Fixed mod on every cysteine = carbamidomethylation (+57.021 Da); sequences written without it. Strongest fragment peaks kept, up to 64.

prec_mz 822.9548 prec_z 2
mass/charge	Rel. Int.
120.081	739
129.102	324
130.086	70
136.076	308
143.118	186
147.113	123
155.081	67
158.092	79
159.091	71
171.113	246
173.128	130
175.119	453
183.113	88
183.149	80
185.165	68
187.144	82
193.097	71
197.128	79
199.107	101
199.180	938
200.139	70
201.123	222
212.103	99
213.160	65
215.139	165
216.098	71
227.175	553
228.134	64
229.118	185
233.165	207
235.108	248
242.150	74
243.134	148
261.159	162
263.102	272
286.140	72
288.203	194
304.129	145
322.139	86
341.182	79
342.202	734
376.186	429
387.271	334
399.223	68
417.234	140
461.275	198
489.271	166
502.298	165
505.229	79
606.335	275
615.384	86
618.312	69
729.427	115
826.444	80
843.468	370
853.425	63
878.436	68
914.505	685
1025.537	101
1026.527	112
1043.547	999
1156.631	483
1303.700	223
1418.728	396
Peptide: ILDFLEANNIDVLR (99%)
Modified residues: none | Precursor mass error: +4.1 ppm | Matched intensity: 76% | Cleavages seen: 12 of 13 | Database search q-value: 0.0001 | Source protein: RNA polymerase sigma factor SigA (rpoD, C7GGM6) | Residues: 76-89 | Precursor neutral mass: 1643.895 Da | Order taken from the database: none
Identified fragments:
immonium F	120.08
y1-NH3+	158.09
y1+	175.12
internal-VL-CO	185.17
a2+	199.18
internal-NI-CO	200.14
internal-LD-CO	201.12
internal-VL	213.16
internal-LE-CO	215.14
b2+	227.18
internal-NI	228.13
internal-LD	229.12
internal-FL-CO	233.17
internal-DF-CO	235.11
internal-LE	243.13
internal-FL	261.16
internal-DF	263.10
y2+	288.20
b3+	342.20
internal-LDF	376.19
y3+	387.27
a4+	461.28
b4+	489.27
y4+	502.30
internal-DFLE	505.23
y5+	615.38
y6+	729.43
y7-NH3+	826.44
y7+	843.47
y8+	914.51
y9-H2O+	1025.54
y9-NH3+	1026.53
y9+	1043.55
y10+	1156.63
y11+	1303.70
y12+	1418.73

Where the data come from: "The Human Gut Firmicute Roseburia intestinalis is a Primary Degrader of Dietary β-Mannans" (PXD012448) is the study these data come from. The sample was prepared from Roseburia intestinalis L1-82. The peptides result from digestion with trypsin. The measurements used Q Exactive as the mass spectrometer and HCD for fragmentation.